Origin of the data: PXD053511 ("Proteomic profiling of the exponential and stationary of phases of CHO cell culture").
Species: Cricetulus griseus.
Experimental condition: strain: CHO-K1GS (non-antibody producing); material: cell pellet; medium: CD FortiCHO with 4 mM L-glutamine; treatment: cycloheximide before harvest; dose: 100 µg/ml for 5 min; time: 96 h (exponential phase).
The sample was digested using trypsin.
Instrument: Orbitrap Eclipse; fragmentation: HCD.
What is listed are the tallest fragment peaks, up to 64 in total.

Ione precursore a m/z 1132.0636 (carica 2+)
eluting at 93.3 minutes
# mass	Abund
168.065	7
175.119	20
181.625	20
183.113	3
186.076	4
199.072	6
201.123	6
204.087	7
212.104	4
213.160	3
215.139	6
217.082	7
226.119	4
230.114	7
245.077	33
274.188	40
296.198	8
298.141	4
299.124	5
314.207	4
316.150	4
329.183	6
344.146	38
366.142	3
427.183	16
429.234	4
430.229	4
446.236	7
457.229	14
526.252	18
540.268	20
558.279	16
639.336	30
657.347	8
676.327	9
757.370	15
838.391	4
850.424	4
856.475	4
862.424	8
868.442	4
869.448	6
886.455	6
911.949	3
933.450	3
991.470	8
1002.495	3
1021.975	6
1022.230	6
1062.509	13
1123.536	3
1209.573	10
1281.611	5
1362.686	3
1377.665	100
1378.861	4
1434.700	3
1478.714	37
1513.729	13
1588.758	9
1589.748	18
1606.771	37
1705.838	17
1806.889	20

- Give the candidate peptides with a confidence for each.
  N[Deamidated]EVITVQTPAFAESVTEGDVR (confidence 98%)

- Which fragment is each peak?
  175.119 -> y1 | 274.188 -> y2 | 446.236 -> y4 | 676.327 -> y6 | 862.424 -> y8 | 991.470 -> y9 | 1062.509 -> y10 | 1209.573 -> y11 | 1377.665 -> y13 | 1478.714 -> y14 | 1606.771 -> y15 | 1705.838 -> y16 | 1806.889 -> y17 | 245.077 -> b2 | 344.146 -> b3 | 457.229 -> b4 | 558.279 -> b5 | 657.347 -> b6 | 886.455 -> b8 | 1588.758 -> y15-H2O | 1589.748 -> y15-NH3 | 540.268 -> b5-H2O | 639.336 -> b6-H2O | 868.442 -> b8-H2O | 217.082 -> a2 | 316.150 -> a3 | 429.234 -> a4 | 1123.536 -> precursor-NH3++ | 183.113 -> internal-TV-H2O | 201.123 -> internal-TV | 212.104 -> internal-QT-H2O | 213.160 -> internal-VI | 215.139 -> internal-IT | 230.114 -> internal-QT | 296.198 -> internal-VIT-H2O | 314.207 -> internal-VIT | 329.183 -> internal-TVQ | 430.229 -> internal-TVQT

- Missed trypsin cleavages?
  It has none.

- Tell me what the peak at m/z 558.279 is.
  For m/z 558.279, the assignment is b5: the first 5 residues (NEVIT), charge 1+.

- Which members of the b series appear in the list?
  b2, b3, b4, b5, b6 and b8.